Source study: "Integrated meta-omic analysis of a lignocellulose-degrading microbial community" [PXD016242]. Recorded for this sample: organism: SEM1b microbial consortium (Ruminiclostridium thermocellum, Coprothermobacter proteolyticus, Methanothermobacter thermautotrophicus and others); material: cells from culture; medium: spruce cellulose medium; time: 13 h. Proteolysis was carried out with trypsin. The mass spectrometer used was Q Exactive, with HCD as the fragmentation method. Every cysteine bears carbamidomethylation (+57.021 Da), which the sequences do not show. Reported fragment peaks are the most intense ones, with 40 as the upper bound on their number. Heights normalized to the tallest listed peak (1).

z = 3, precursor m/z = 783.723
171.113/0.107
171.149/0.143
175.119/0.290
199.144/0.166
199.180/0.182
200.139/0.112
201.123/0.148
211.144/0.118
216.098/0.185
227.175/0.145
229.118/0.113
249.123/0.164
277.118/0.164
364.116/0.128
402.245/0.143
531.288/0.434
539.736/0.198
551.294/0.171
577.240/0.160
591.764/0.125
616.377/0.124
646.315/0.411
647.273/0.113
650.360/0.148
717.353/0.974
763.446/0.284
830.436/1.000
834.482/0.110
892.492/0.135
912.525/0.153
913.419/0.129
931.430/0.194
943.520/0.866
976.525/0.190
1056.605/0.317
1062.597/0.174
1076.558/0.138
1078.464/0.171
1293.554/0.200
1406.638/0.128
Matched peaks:
175.119 y1
402.245 y3
531.288 y4
646.315 y5
717.353 y6
830.436 y7
943.520 y8
1056.605 y9
277.118 b2
577.240 b4
931.430 b8
1078.464 b9
539.736 b9(2+)
1293.554 b11
1406.638 b12
913.419 b8-H2O
249.123 a2
199.180 internal-II-CO
201.123 internal-SI
216.098 internal-SQ
227.175 internal-II
Proposed sequence: FEYHPGSIM[Oxidation]SQIILADEINR - 99%
Mods: oxidation on M9; Matched intensity: 71%; Cleavages seen: 12 of 19; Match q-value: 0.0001; Order taken from the database: F1-E2, Y3-H4, P5-I8, S10-Q11, I18-N19